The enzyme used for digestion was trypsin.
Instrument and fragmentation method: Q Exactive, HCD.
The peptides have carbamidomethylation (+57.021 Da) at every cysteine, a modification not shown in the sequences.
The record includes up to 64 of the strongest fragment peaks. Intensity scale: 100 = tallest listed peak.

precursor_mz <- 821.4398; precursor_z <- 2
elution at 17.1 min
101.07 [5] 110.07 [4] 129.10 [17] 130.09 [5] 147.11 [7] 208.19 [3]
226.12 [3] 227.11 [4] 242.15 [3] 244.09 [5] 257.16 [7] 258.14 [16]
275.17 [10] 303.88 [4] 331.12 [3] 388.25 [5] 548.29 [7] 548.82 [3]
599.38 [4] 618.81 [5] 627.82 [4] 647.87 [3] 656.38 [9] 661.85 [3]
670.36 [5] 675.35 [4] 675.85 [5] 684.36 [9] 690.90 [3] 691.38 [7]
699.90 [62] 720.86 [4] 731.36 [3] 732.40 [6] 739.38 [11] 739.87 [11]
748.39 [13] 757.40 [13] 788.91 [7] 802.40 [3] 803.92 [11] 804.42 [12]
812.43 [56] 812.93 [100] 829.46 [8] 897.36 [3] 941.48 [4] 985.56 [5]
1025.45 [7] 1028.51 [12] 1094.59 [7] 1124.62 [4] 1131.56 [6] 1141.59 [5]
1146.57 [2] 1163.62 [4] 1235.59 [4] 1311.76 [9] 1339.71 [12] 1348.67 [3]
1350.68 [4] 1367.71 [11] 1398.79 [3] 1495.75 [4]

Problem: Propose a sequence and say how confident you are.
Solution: QDSPTKRPALCIQK
Conf.: 99%

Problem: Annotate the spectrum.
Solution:
101.07,a1
129.10,y1-H2O
130.09,y1-NH3
147.11,y1
242.15,internal IQ
244.09,b2
257.16,y2-H2O
258.14,y2-NH3
275.17,y2
331.12,b3
388.25,y3
548.29,y4
548.82,y9-NH3(2+)
618.81,b11-H2O(2+)
627.82,b11(2+)
647.87,y11-NH3(2+)
656.38,y11(2+)
675.35,b12-H2O(2+)
675.85,b12-NH3(2+)
684.36,b12(2+)
690.90,y12-H2O(2+)
691.38,y12-NH3(2+)
699.90,y12(2+)
732.40,y6
739.38,b13-H2O(2+)
739.87,b13-NH3(2+)
748.39,b13(2+)
812.43,prec-H2O(2+)
812.93,prec-NH3(2+)
829.46,y7
985.56,y8
1094.59,b10
1311.76,y11
1339.71,a12
1350.68,b12-NH3
1367.71,b12
1398.79,y12

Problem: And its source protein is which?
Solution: Small G protein signaling modulator 1 (SGSM1, Q2NKQ1), residues 213 to 226.

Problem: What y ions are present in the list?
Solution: y1, y2, y3, y4, y6, y7, y8, y11 and y12.